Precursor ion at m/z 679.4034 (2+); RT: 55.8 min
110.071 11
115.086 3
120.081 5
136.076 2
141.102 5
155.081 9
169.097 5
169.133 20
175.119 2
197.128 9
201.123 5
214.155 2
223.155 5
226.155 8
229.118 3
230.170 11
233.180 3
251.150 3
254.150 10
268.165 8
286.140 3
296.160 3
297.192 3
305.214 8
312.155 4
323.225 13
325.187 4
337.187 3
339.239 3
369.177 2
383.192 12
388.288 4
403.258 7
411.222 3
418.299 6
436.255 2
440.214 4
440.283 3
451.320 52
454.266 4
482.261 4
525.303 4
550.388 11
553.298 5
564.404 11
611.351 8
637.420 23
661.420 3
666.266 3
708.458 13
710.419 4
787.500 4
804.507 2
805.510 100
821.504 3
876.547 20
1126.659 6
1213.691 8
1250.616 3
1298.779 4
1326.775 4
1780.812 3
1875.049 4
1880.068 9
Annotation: 451.32 y1+ +K(tmtpro) | 550.39 y2+ +V | 637.42 y3+ +S | 708.46 y4+ +A | 805.51 y5+ +P | 403.26 y5++ | 876.55 y6+ +A | 229.12 b2+ +DL | 286.14 b3+ +G | 383.19 b4+ +P | 482.26 b5+ +V | 553.30 b6+ +A | 787.50 y5-H2O+ | 201.12 a2+ | 454.27 a5+ | 525.30 a6+ | 141.10 int(AP-CO) | 155.08 int(GP) | 169.10 int(AP) | 169.13 int(PV-CO) | 197.13 int(PV) | 254.15 int(GPV) | 268.17 int(LGP) | 325.19 int(GPVA) | 436.26 int(PVAPA) | 305.21 whole tag
Leading candidate: DLGPVAPASVK(tmtpro)
Assignment confidence: 99%
Precursor error: -1.1 ppm
Explained intensity: 66%
Cleavages seen: 9 of 10
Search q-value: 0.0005
Source protein: Microtubule-associated protein 6 (Map6, Q63560)
Measured neutral mass: 1356.792 Da
Order not fixed by the main ion series: D1-L2

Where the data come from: The sample was prepared from Rattus norvegicus. Sample details: material: hippocampus; time: young adult (8 weeks old at start); tmt mix: ethanol gavage and water gavage rats; fraction: 18. Digested with trypsin. The mass spectrometer used for acquisition was Q Exactive HF.